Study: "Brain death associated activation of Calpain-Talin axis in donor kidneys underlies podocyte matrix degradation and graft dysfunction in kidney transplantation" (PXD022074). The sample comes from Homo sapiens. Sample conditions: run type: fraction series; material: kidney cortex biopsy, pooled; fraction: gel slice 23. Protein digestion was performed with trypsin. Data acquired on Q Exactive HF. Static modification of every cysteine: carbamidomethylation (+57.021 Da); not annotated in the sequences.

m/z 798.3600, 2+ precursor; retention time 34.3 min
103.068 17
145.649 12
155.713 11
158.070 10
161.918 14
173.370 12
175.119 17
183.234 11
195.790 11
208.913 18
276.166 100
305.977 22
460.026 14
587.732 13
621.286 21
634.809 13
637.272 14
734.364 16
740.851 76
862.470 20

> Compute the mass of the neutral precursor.
Neutral mass: 1594.705 Da; formula: (m/z − 1.00728) × 2.

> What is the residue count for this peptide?
Its length is 13 residues.

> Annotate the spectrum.
175.12 y1 +R, 276.17 y2 +T, 621.29 y5 +TED, 734.36 y6 +L, 862.47 y7 +K, 634.81 y10++ +DQY, 740.85 y12++ +PD

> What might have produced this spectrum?
DPDDQYKLTEDTR
How sure: secure

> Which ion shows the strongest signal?
What appears at m/z 276.166 is y2, namely the last 2 residues (TR), charge 1+.

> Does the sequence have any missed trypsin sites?
missed=1; after K7.